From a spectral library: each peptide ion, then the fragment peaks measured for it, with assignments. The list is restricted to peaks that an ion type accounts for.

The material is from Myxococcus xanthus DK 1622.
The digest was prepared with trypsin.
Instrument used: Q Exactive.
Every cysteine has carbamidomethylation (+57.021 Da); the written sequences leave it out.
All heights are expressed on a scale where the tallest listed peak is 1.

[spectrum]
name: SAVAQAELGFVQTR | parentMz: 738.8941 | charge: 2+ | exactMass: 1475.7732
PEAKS
1020.547 ... 1.000 "y9"
707.385 ... 0.912 "y6"
258.145 ... 0.856 "b3"
820.470 ... 0.702 "y7"
159.077 ... 0.696 "b2"
949.511 ... 0.615 "y8"
1219.645 ... 0.419 "y11"
175.119 ... 0.415 "y1"
200.103 ... 0.394 "int. AQ"
1148.608 ... 0.350 "y10"
329.181 ... 0.325 "b4"
171.113 ... 0.260 "int. AV"
503.294 ... 0.230 "y4"
650.365 ... 0.223 "y5"
404.226 ... 0.200 "y3"
143.118 ... 0.170 "int. AV-CO"
120.081 ... 0.165 "Imm-F"
131.082 ... 0.138 "a2"
299.170 ... 0.131 "int. VAQ"
240.134 ... 0.131 "b3-H2O"
276.166 ... 0.129 "y2"
271.140 ... 0.116 "int. AQA"
565.799 ... 0.102 "y10-H2O^2"
311.171 ... 0.097 "b4-H2O"
510.266 ... 0.094 "b6-H2O"
200.140 ... 0.091 "int. VQ-CO"
183.077 ... 0.089 "int. AE-H2O"
528.274 ... 0.088 "b6"
439.230 ... 0.082 "b5-H2O"
230.114 ... 0.080 "int. QT"
1130.595 ... 0.080 "y10-H2O"
228.134 ... 0.076 "int. VQ"
633.330 ... 0.075 "y5-NH3"
457.241 ... 0.073 "b5"
259.144 ... 0.070 "y2-NH3"
657.322 ... 0.066 "b7"
301.187 ... 0.065 "a4"
931.496 ... 0.063 "y8-H2O"
329.146 ... 0.057 "int. QAE"
201.088 ... 0.048 "int. AE"
400.181 ... 0.039 "int. AQAE"
102.056 ... 0.037 "Imm-E"
158.092 ... 0.036 "y1-NH3"
212.103 ... 0.036 "int. QT-H2O"
Match confidence: 0.99

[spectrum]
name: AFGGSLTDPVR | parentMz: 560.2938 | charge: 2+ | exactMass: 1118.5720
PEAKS
120.081 ... 1.000 "Imm-F"
191.118 ... 0.831 "a2"
901.475 ... 0.602 "y9"
86.097 ... 0.575 "Imm-L/I"
371.240 ... 0.549 "y3"
587.314 ... 0.208 "y5"
219.112 ... 0.187 "b2"
175.119 ... 0.183 "y1"
700.403 ... 0.120 "y6"
844.456 ... 0.111 "y8"
169.134 ... 0.084 "int. PV-CO"
787.428 ... 0.082 "y7"
486.268 ... 0.070 "y4"
274.188 ... 0.053 "y2"
205.097 ... 0.032 "int. FG"
769.428 ... 0.030 "y7-H2O"
354.212 ... 0.029 "y3-NH3"
197.128 ... 0.027 "int. PV"
276.133 ... 0.027 "b3"
385.215 ... 0.023 "y7-H2O^2"
187.144 ... 0.022 "int. LT-CO"
262.117 ... 0.020 "int. FGG"
215.138 ... 0.019 "int. LT"
Match confidence: 0.99